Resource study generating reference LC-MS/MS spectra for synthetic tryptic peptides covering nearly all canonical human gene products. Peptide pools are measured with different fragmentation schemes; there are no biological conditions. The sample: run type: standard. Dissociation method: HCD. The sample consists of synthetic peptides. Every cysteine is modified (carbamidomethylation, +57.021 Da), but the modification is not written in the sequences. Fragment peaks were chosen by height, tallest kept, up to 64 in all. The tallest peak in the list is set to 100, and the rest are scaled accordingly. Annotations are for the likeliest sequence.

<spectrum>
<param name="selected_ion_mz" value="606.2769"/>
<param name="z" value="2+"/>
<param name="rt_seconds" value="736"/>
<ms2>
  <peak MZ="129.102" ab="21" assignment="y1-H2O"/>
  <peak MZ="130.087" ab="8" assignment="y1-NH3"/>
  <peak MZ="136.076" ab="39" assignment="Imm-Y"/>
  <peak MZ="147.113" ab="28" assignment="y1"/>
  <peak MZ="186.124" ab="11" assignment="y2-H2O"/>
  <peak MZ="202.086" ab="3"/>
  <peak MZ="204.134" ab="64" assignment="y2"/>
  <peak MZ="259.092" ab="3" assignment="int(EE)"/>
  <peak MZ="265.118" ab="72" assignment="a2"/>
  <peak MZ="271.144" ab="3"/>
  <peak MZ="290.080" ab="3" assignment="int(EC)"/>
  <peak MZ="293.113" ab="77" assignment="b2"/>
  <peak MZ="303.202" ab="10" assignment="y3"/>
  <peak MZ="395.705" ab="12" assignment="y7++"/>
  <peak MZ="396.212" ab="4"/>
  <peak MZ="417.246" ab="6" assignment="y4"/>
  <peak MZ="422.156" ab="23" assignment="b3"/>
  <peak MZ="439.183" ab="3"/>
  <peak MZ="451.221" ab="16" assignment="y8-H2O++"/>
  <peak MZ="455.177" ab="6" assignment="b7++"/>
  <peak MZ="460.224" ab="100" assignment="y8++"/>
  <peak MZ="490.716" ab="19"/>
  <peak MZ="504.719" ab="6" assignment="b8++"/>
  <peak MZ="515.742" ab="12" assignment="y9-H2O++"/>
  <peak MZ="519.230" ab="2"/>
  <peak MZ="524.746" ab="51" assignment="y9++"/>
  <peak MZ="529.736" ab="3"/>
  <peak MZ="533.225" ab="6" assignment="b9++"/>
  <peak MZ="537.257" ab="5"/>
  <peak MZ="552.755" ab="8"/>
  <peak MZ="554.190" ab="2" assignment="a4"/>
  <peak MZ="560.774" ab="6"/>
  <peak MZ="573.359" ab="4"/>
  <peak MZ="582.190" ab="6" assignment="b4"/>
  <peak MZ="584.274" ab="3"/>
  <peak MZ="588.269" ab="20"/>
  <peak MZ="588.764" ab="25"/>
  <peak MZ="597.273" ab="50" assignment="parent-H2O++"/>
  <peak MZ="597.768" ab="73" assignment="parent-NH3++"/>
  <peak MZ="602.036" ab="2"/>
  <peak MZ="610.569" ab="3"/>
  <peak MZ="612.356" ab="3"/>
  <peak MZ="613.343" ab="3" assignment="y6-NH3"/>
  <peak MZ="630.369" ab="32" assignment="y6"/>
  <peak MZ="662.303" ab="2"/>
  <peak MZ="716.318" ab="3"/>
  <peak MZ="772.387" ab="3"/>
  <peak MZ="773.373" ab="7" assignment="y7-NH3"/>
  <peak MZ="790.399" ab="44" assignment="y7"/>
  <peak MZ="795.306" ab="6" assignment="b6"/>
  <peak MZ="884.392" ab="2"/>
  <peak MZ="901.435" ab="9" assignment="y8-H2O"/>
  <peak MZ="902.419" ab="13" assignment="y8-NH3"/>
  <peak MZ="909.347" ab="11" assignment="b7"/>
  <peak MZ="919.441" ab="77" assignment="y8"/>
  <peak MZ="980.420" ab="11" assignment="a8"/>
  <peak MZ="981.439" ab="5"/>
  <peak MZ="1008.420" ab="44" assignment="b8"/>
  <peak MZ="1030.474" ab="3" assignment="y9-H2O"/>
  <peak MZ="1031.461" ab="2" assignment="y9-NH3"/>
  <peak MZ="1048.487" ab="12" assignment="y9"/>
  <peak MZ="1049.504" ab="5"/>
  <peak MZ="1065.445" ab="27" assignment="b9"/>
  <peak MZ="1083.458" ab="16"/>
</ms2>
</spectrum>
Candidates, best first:
1. YEECGRNVGK 99%
Modified residues: only the fixed ones
Formula: C49H78N16O18S
Explained intensity: 87%
Cleavages seen: 8 of 9
Precursor neutral mass: 1210.539 Da
Residues whose order the peaks leave open: G5-R6